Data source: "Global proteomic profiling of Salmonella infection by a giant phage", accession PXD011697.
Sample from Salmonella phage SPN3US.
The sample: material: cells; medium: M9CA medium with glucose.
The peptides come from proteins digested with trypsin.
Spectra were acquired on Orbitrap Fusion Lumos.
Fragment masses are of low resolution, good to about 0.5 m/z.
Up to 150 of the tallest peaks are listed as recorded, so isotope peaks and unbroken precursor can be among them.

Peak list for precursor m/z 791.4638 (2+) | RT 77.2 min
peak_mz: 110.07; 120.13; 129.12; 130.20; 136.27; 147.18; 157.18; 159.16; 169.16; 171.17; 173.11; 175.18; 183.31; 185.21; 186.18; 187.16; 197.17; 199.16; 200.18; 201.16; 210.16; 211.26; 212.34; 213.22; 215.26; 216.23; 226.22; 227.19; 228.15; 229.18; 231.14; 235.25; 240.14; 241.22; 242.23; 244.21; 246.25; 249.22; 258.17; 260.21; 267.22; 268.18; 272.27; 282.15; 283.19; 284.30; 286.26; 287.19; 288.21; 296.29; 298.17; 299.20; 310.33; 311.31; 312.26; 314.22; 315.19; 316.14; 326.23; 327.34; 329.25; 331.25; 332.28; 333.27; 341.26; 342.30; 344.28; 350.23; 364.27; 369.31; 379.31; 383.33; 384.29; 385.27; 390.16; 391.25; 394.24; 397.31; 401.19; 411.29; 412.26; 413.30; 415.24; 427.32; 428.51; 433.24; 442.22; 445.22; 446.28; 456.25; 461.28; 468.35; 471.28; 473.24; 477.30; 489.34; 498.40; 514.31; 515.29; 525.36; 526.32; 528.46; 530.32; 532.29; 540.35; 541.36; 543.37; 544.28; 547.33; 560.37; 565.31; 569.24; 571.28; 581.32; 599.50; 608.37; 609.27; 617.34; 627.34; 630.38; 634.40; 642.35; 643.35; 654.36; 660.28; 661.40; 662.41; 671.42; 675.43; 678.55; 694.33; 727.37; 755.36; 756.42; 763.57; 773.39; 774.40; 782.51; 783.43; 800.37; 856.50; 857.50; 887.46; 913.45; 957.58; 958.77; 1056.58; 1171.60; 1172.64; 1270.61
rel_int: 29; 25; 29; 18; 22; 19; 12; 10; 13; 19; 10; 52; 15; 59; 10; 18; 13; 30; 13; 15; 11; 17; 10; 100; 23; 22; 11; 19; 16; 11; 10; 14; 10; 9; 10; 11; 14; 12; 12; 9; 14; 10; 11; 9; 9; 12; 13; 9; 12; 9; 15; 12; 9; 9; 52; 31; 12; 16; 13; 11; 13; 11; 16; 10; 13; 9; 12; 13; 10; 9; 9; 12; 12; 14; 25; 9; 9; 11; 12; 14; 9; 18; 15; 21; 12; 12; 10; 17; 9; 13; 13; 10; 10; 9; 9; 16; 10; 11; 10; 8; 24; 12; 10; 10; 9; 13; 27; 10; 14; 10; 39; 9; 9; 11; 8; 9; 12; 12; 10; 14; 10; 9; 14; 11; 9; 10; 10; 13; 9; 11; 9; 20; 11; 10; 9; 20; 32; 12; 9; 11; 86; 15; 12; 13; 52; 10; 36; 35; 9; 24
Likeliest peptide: VLVVDVTPETQLIR, moderate; VLVVDVTPETQLLR, very weak
Neutral mass: 1580.913 Da
Assignments, taking the likeliest candidate:
213.22,b2
856.50,y7
185.21,a2
957.58,y8
312.26,b3
175.18,y1
1056.58,y9
1171.60,y10
526.32,b5
857.50,y7 M+1
630.38,y5
411.29,b4
782.51,precursor-H2O 2+
383.33,a4 or y3-H2O
288.21,y2
284.30,a3
958.77,y8 M+1
1172.64,y10 M+1